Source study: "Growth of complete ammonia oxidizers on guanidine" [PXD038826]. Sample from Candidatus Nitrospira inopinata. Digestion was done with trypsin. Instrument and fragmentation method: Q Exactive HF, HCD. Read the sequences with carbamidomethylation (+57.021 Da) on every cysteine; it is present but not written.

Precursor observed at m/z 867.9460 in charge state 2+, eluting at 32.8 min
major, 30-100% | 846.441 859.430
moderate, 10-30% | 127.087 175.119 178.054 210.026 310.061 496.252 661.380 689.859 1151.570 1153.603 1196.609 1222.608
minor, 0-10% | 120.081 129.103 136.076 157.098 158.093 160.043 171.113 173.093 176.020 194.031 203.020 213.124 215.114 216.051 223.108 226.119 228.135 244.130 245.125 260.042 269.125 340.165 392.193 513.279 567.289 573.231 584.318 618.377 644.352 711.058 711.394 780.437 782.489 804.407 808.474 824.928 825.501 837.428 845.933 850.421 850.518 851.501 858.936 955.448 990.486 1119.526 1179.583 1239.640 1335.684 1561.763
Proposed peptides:
* [Carbamyl]-IAERAPVTTQESFSR - probable
Modifications: carbamylation on the N-terminus | Calculated monoisotopic mass: 1733.8697 Da | Backbone bonds with an ion: 8 of 14 | Species: Candidatus Nitrospira
Interpreted peaks:
y1 175.12
y4 496.25
y8 955.45
y10 1151.57
y11 1222.61
y12++ 689.86
b1 157.10
b2 228.14
b4 513.28
b5 584.32
b7 780.44
b11 1239.64
y1-NH3 158.09
y2-NH3 245.13
y3-NH3 392.19
y14-NH3 1561.76
b5-NH3 567.29
a1 129.10
precursor-H2O++ 858.94
precursor-NH3++ 859.43
imm F 120.08